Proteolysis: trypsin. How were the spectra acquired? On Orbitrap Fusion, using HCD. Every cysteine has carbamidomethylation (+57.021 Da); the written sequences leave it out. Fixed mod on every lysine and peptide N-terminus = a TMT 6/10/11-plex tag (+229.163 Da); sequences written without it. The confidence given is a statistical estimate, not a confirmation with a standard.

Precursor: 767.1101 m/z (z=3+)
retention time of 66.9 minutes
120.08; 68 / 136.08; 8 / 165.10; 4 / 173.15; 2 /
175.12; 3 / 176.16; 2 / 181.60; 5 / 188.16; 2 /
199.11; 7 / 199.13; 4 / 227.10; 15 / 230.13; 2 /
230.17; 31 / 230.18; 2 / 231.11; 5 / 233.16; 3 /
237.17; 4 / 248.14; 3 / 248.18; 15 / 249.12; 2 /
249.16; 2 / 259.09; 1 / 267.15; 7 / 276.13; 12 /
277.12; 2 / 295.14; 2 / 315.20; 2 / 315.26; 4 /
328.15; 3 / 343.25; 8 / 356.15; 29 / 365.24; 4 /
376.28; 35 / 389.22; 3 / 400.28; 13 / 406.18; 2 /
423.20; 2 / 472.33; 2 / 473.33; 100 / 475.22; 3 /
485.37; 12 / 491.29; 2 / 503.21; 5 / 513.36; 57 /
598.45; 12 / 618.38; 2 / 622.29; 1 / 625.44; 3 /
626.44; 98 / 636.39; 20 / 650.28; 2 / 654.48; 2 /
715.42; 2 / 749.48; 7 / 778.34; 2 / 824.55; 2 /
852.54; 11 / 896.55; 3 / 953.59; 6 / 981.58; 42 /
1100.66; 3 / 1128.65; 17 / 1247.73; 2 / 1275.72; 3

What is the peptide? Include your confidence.
LGLIPEEFFQFLYPK
Estimated probability: 99%

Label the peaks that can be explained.
m/z 120.08: immonium F
m/z 136.08: immonium Y
m/z 199.11: int PE-CO
m/z 227.10: int PE
m/z 230.17: whole tag
m/z 237.17: y2(2+)
m/z 248.14: int FQ-CO
m/z 249.12: int EF-CO
m/z 259.09: int EE
m/z 267.15: int FF-CO
m/z 276.13: int FQ
m/z 277.12: int EF
m/z 295.14: int FF
m/z 315.26: a1
m/z 343.25: b1
m/z 356.15: int PEE
m/z 376.28: y1
m/z 389.22: int QFL
m/z 400.28: b2
m/z 423.20: int FFQ
m/z 473.33: y2
m/z 485.37: a3
m/z 503.21: int PEEF
m/z 513.36: b3
m/z 598.45: a4
m/z 618.38: y3-H2O
m/z 626.44: b4
m/z 636.39: y3
m/z 650.28: int PEEFF
m/z 749.48: y4
m/z 778.34: int PEEFFQ
m/z 824.55: a6
m/z 852.54: b6
m/z 896.55: y5
m/z 953.59: a7
m/z 981.58: b7
m/z 1100.66: a8
m/z 1128.65: b8
m/z 1247.73: a9
m/z 1275.72: b9

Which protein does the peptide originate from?
ATP synthase peripheral stalk subunit b, mitochondrial (Atp5pb, P19511), residues 56 to 70.